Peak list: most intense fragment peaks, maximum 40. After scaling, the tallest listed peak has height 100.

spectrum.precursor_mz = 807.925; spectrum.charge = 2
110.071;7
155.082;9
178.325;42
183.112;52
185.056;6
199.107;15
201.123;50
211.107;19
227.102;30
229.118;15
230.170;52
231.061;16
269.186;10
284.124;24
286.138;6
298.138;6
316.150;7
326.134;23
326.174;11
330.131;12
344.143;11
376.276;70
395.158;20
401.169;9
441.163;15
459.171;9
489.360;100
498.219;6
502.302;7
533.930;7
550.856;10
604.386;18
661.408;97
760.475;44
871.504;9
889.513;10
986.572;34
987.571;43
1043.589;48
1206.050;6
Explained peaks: 376.276 (y1), 489.360 (y2), 604.386 (y3), 661.408 (y4), 760.475 (y5), 889.513 (y6), 986.572 (y7), 1043.589 (y8), 229.118 (b2), 344.143 (b3), 459.171 (b4), 871.504 (y6-18), 211.107 (b2-18), 326.134 (b3-18), 441.163 (b4-18), 201.123 (a2), 316.150 (a3), 155.082 (int GP), 199.107 (int PE-28), 227.102 (int PE), 231.061 (int DD), 284.124 (int GPE), 286.138 (int DLG), 330.131 (int VDD), 401.169 (int DDLG), 498.219 (int PEVGD), 230.170 (whole tag)
First choice: EVDDLGPEVGDIK(tmt) (confidence 0.99)
Formula: C67[13C]4H116N15[15N]O26 | Intensity explained: 77% | Protein match: ATP-dependent RNA helicase DHX15 (DHX15, O43143) | Organism: Homo sapiens | Residues whose order the peaks leave open: E1-V2

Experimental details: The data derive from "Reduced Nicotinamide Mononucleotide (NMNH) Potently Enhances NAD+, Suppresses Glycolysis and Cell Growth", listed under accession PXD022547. The sample is from Homo sapiens. Sample details: material: cultured cells. Enzyme used for proteolysis: trypsin. Instrument: Orbitrap Fusion Lumos (fragmentation by HCD).